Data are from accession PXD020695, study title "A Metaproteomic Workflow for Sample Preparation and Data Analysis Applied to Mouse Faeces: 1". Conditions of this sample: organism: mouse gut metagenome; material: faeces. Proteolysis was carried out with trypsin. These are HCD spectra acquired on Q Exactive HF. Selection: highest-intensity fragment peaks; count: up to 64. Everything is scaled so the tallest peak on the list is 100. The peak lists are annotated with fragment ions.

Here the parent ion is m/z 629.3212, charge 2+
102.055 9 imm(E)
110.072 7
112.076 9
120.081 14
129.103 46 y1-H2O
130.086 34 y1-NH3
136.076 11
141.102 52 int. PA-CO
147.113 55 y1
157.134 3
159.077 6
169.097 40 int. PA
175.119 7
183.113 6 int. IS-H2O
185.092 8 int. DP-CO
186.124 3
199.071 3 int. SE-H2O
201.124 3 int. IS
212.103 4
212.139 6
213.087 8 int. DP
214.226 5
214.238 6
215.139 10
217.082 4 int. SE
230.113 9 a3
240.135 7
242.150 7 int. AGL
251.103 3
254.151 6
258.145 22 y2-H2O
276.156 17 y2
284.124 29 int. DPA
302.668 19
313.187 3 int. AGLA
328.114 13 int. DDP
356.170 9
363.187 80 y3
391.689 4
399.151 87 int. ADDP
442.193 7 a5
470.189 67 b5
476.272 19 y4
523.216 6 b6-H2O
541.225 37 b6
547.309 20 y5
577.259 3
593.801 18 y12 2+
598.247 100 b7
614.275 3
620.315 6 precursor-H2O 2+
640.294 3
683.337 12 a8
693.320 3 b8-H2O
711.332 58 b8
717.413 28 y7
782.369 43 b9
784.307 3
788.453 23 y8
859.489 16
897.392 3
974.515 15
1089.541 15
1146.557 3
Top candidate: AADDPAGLAISEK
Conf.: near certain, 99%
Formula: C53H88N14O21
Calculated monoisotopic mass: 1256.6248 Da
Share of listed intensity explained: 83%
Cleavages seen: 9 of 12
Precursor neutral mass: 1256.628 Da